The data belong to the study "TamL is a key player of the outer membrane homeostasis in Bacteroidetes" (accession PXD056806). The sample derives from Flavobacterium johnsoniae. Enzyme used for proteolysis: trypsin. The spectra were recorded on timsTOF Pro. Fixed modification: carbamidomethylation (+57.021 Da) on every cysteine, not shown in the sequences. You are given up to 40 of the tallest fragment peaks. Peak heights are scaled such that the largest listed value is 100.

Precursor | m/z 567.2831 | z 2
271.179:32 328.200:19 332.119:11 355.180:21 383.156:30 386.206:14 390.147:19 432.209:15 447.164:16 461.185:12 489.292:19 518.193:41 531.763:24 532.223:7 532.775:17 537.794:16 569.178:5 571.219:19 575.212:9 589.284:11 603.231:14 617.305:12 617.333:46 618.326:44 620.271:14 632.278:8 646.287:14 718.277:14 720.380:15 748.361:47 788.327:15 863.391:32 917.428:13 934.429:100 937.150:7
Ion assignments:
617.333,y6+
748.361,y7+
863.391,y8+
934.429,y9+
531.763,y10++
271.179,b3+
386.206,b4+
646.287,b6+
328.200,y3-H2O+
First choice: AKADMEAAQAK
Chance of being right: 0.99
Runners-up: none in contention
Modifications: none
Chemical formula: C46H80N14O17S
Bonds covered: 6 of 10
Order not fixed by the main ion series: A7-K11